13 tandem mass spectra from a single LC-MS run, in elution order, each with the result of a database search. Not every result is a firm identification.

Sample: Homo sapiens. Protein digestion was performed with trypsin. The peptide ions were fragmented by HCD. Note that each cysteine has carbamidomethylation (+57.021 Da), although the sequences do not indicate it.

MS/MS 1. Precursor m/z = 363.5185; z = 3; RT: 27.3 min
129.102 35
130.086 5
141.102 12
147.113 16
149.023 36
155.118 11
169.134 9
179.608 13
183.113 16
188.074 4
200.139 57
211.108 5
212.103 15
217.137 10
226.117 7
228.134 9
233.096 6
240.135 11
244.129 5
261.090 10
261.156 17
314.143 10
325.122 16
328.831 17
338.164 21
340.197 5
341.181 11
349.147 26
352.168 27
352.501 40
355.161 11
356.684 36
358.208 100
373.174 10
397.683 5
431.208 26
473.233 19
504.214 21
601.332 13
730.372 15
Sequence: NLMEKDPNK - 0.99
Assignments: 129.102 y(1)-H2O, 130.086 y(1)-NH3, 147.113 y(1), 179.608 y(3)(2+), 200.139 a(2), 211.108 b(2)-NH3, 212.103 int. PN, 228.134 b(2), 233.096 int. ME-CO, 244.129 y(2)-NH3, 261.090 int. ME, 261.156 y(2), 340.197 y(3)-H2O, 341.181 y(3)-NH3, 355.161 int. EKD-H2O, 356.684 y(6)-H2O(2+), 358.208 y(3), 373.174 int. EKD, 431.208 y(7)(2+), 473.233 y(4), 504.214 int. MEKD, 601.332 y(5), 730.372 y(6)

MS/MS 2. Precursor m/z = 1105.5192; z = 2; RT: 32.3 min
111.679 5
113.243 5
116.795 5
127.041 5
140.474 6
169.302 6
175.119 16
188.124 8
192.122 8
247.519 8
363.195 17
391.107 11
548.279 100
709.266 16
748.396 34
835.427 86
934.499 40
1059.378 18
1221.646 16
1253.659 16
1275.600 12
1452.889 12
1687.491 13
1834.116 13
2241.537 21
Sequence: GALETDNSNSSAQVSTVGQTSR isolated at M+1 - 0.90
Assignments: 175.119 y(1), 363.195 y(3), 548.279 y(5), 748.396 y(7), 835.427 y(8), 934.499 y(9)

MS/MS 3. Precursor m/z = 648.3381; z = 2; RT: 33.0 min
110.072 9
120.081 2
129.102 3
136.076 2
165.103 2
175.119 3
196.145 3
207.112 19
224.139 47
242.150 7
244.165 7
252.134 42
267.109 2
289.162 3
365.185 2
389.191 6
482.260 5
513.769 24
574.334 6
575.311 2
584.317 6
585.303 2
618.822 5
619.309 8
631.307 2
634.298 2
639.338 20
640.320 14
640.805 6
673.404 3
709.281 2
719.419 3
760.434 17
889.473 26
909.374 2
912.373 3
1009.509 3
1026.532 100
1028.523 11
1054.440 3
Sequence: (ac)-NIHESVSAQIR - 0.99
Assignments: 110.072 immonium H, 175.119 y(1), 242.150 a(2), 252.134 b(2)-H2O, 267.109 int. HE, 389.191 b(3)-H2O, 513.769 y(9)(2+), 574.334 y(5), 639.338 p-H2O(2+), 673.404 y(6), 760.434 y(7), 889.473 y(8), 1009.509 y(9)-NH3, 1026.532 y(9)

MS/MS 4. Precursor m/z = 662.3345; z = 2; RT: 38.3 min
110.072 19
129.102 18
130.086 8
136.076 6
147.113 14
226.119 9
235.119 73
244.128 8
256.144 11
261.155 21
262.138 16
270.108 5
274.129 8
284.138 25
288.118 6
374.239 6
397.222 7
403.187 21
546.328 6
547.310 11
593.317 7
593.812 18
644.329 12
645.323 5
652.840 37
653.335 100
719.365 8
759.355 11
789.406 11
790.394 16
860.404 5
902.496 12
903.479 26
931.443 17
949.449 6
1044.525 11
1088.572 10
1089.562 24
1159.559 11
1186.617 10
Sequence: HPWIAGDTALN(deam)K - 0.90
Assignments: 110.072 immonium H, 129.102 y(1)-H2O, 130.086 y(1)-NH3, 147.113 y(1), 235.119 b(2), 244.128 y(2)-H2O, 256.144 int. PW-CO, 262.138 y(2), 270.108 int. DTA-H2O, 284.138 int. PW, 288.118 int. DTA, 397.222 int. PWI, 403.187 b(3)-H2O, 547.310 y(5), 593.812 y(11)(2+), 644.329 b(6)-H2O, 653.335 p-H2O(2+), 719.365 y(7), 759.355 b(7)-H2O, 790.394 y(8), 860.404 b(8)-H2O, 903.479 y(9), 931.443 b(9)-H2O, 949.449 b(9), 1044.525 b(10)-H2O, 1089.562 y(10), 1159.559 b(11)-H2O, 1186.617 y(11)

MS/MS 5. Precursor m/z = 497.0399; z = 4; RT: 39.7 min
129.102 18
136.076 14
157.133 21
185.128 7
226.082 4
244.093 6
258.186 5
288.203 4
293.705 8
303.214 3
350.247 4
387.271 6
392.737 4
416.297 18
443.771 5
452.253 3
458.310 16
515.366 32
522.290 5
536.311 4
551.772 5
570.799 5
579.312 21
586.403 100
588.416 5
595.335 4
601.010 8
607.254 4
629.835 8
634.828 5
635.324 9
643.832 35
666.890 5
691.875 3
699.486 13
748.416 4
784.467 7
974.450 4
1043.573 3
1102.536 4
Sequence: ALKGKESSIENEIAVLRK - 0.99
Assignments: 129.102 y(1)-H2O, 157.133 a(2), 185.128 b(2), 226.082 int. EN-H2O, 244.093 int. EN, 258.186 y(4)(2+), 293.705 y(5)(2+), 303.214 y(2), 350.247 y(6)(2+), 416.297 y(3), 515.366 y(4), 522.290 b(10)(2+), 536.311 y(9)(2+), 570.799 b(11)-NH3(2+), 579.312 b(11)(2+), 586.403 y(5), 601.010 y(16)(3+), 634.828 b(12)-H2O(2+), 635.324 b(12)-NH3(2+), 643.832 b(12)(2+), 699.486 y(6), 1043.573 b(10)

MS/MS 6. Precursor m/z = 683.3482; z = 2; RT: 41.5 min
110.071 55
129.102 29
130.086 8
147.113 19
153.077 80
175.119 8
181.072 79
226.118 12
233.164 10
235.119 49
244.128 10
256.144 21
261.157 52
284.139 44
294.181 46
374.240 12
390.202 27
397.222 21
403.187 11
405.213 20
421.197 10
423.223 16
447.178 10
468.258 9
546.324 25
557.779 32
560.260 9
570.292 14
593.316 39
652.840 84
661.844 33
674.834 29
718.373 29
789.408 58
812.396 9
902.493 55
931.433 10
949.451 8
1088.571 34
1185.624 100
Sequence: (carb)-HPWIAGDTALNK - 0.99
Assignments: 110.071 immonium H, 129.102 y(1)-H2O, 130.086 y(1)-NH3, 147.113 y(1), 153.077 a(1), 181.072 b(1), 244.128 y(2)-NH3, 256.144 int. PW-CO, 261.157 y(2), 284.139 int. PW, 374.240 y(3), 397.222 int. PWI, 468.258 int. PWIA, 546.324 y(5), 593.316 y(11)(2+), 674.834 p-NH3(2+), 718.373 y(7), 789.408 y(8), 902.493 y(9), 1088.571 y(10), 1185.624 y(11)

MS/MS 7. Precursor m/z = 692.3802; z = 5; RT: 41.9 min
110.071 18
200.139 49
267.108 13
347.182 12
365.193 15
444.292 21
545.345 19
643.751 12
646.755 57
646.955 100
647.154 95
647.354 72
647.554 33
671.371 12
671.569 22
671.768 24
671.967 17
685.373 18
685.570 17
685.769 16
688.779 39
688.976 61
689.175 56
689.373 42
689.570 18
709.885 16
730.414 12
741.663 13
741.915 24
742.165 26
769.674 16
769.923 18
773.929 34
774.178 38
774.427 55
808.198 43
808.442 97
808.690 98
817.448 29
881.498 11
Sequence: NIHESVSAQIRKNFAKSKWRQAFNATAVVR isolated at M+1 - 0.90
Assignments: 110.071 immonium H, 200.139 a(2), 347.182 b(3)-H2O, 365.193 b(3), 444.292 y(4), 545.345 y(5), 646.755 y(28)(5+), 646.955 y(28)(5+) isotope, 647.154 y(28)(5+) 2nd isotope, 647.354 y(28)(5+) 3rd isotope, 688.779 p-NH3(5+), 688.976 p-NH3(5+) isotope, 689.175 p-NH3(5+) 2nd isotope, 689.373 p-NH3(5+) 3rd isotope, 709.885 y(12)(2+), 730.414 y(7), 773.929 y(13)(2+), 774.427 y(13)(2+) isotope, 808.442 y(14)-H2O(2+), 817.448 y(14)(2+), 881.498 y(15)(2+)

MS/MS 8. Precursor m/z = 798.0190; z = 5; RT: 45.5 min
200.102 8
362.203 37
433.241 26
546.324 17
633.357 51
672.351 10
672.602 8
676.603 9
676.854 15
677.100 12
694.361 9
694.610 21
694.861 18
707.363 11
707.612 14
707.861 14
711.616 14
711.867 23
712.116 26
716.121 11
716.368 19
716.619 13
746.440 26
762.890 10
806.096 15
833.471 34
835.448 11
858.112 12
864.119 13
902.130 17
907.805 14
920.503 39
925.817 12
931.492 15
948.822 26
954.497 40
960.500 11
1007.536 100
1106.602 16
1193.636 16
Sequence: QAFNATAVVRHMRKLHLGSSLDSSNASVSSSLSLASQK isolated at M+1 - 0.70 or QAFN(deam)ATAVVRHMRKLHLGSSLDSSNASVSSSLSLASQK - 0.15
Assignments, assuming the first: 200.102 b(2), 362.203 y(3), 433.241 y(4), 546.324 y(5), 633.357 y(6), 746.440 y(7), 833.471 y(8), 907.805 b(25)(3+), 920.503 y(9), 960.500 b(27)(3+), 1007.536 y(10), 1106.602 y(11), 1193.636 y(12)

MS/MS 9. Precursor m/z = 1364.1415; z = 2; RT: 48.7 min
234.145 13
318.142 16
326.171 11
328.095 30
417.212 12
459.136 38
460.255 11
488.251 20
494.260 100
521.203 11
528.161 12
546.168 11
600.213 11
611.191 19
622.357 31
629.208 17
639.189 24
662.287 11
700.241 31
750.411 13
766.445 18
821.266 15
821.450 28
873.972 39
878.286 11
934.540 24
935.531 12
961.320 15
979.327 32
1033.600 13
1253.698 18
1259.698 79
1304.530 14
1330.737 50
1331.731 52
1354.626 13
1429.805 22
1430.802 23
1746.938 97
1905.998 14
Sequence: GDVMSTACGTPGYVAPEVLAQKPYSK isolated at M+1 - 0.90
Assignments: 234.145 y(2), 318.142 int. PGY, 326.171 int. PEV, 417.212 int. PGYV, 488.251 int. PGYVA, 494.260 y(4), 622.357 y(5), 662.287 b(7), 750.411 y(6), 821.450 y(7), 873.972 y(16)(2+), 934.540 y(8), 1033.600 y(9), 1259.698 y(11), 1330.737 y(12), 1331.731 y(12) isotope, 1429.805 y(13), 1430.802 y(13) isotope, 1746.938 y(16)

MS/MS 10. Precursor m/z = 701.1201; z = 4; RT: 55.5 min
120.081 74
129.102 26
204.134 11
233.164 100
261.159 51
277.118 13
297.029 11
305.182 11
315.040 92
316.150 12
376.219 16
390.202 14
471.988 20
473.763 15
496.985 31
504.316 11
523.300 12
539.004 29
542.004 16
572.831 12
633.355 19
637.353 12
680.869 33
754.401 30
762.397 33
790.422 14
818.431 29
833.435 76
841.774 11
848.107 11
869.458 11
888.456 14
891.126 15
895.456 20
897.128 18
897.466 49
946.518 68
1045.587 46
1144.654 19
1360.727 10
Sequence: IFEFKETLGTGAFSEVVLAEEKATGK - 0.99
Assignments: 120.081 immonium F, 129.102 y(1)-H2O, 204.134 y(2), 233.164 a(2), 261.159 b(2), 277.118 int. FE, 305.182 y(3), 316.150 int. SEV, 376.219 y(4), 390.202 b(3), 473.763 y(9)(2+), 504.316 y(5), 523.300 y(10)(2+), 572.831 y(11)(2+), 633.355 y(6), 637.353 y(12)(2+), 680.869 y(13)(2+), 754.401 y(14)(2+), 762.397 y(7), 818.431 y(16)(2+), 833.435 y(8), 888.456 y(18)-H2O(2+), 895.456 b(7), 897.466 y(18)(2+), 946.518 y(9), 1045.587 y(10), 1144.654 y(11), 1360.727 y(13)

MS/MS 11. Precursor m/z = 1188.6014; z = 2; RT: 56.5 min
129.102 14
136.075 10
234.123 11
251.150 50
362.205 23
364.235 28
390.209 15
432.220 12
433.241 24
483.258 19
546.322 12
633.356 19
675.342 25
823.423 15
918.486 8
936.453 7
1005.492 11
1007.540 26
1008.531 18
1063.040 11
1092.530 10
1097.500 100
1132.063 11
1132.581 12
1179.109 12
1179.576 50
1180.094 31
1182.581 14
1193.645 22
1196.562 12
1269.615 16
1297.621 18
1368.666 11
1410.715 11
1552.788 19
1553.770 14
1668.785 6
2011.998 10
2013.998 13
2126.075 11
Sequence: LHLGSSLDSSNASVSSSLSLASQK isolated at M+1 - 0.90
Assignments: 129.102 y(1)-H2O, 251.150 b(2), 362.205 y(3), 364.235 b(3), 433.241 y(4), 546.322 y(5), 633.356 y(6), 823.423 b(8), 1007.540 y(10), 1063.040 y(22)(2+), 1179.109 p-H2O(2+), 1179.576 p-NH3(2+), 1182.581 b(12), 1193.645 y(12), 1269.615 b(13), 1368.666 b(14), 1552.788 y(16), 2011.998 y(21), 2013.998 b(21)

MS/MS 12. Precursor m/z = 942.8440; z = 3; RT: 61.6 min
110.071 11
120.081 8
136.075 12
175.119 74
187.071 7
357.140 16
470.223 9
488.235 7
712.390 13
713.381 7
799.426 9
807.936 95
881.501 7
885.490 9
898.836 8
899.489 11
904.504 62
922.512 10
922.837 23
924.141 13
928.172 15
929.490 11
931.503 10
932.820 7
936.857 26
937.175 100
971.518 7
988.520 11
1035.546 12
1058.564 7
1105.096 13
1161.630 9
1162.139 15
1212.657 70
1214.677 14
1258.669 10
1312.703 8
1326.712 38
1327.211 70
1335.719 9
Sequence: DASTLIRQVLDAVYYLHRMGIVHR - 0.90
Assignments: 110.071 immonium H, 136.075 immonium Y, 175.119 y(1), 187.071 b(2), 357.140 b(4)-H2O, 470.223 b(5)-H2O, 488.235 b(5), 712.390 y(6), 799.426 y(13)-NH3(2+), 807.936 y(13)(2+), 885.490 b(8), 904.504 y(23)(3+), 937.175 p-NH3(3+), 971.518 y(16)(2+), 988.520 y(8)-NH3, 1035.546 y(17)(2+), 1105.096 y(18)-NH3(2+), 1161.630 y(19)-NH3(2+), 1162.139 y(19)-NH3(2+) isotope, 1212.657 b(11), 1326.712 b(23)(2+), 1327.211 b(23)(2+) isotope

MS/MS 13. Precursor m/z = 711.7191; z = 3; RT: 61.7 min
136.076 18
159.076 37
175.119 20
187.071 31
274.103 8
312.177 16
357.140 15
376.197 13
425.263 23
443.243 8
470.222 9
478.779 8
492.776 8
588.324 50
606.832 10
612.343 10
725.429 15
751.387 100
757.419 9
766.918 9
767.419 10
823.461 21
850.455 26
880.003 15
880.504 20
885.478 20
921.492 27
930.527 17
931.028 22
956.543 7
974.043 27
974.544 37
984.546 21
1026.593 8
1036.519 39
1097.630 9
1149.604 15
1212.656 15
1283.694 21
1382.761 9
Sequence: DASTLIRQVLDAVYYLHR - 0.99
Assignments: 136.076 immonium Y, 159.076 a(2), 175.119 y(1), 187.071 b(2), 274.103 b(3), 312.177 y(2), 357.140 b(4)-H2O, 376.197 y(5)(2+), 425.263 y(3), 443.243 b(8)(2+), 470.222 b(5)-H2O, 492.776 b(9)(2+), 588.324 y(4), 606.832 b(11)(2+), 751.387 y(5), 757.419 b(7), 766.918 y(12)(2+), 767.419 y(12)(2+) isotope, 823.461 y(13)(2+), 850.455 y(6), 880.003 y(14)(2+), 880.504 y(14)(2+) isotope, 885.478 b(8), 921.492 y(7), 930.527 y(15)(2+), 931.028 y(15)(2+) isotope, 974.043 y(16)(2+), 974.544 y(16)(2+) isotope, 984.546 b(9), 1036.519 y(8), 1097.630 b(10), 1149.604 y(9), 1212.656 b(11), 1283.694 b(12), 1382.761 b(13)